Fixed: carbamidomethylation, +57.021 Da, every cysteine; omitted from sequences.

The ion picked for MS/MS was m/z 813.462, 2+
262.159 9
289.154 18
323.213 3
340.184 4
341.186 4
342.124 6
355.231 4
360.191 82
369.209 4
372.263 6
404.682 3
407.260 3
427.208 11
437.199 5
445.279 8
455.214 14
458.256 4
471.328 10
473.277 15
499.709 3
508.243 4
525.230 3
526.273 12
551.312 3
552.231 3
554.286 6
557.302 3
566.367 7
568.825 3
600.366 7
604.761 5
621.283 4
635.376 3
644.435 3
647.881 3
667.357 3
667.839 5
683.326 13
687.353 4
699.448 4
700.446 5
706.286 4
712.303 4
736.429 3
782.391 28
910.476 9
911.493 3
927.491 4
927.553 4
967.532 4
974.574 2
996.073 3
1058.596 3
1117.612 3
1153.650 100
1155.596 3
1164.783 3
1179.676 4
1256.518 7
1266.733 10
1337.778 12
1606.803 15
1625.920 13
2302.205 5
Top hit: (+26.02)-VYALPEDLVEVKPK (confidence 0.90)
PTMs: an acetaldehyde adduct on the N-terminus
Share of listed intensity explained: 60%
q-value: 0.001
From protein: Plastin-3 (PLS3, P13797)
Organism: Homo sapiens
Order not shown by the fragments: V1-Y2, P5-E6, D7-L8, K12-K14
Fragment matches:
b2	289.15
y3-NH3	355.23
b3	360.19
y3	372.26
a4	445.28
LPED internal	455.21
y4	471.33
b4	473.28
PEDLV internal	554.29
y10-NH3++	568.83
y5	600.37
PEDLVE internal	683.33
y6	699.45
b8	927.49
y8	927.55
y10	1153.65
b10	1155.60
y11	1266.73
y12	1337.78
precursor	1625.92

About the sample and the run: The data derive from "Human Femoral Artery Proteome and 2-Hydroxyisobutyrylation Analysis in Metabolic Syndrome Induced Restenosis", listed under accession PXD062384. The material is from Homo sapiens. The protease here was trypsin. What were the spectra measured on? timsTOF Pro. Processing: isotope clusters collapsed and converted to charge 1; other peaks left as measured.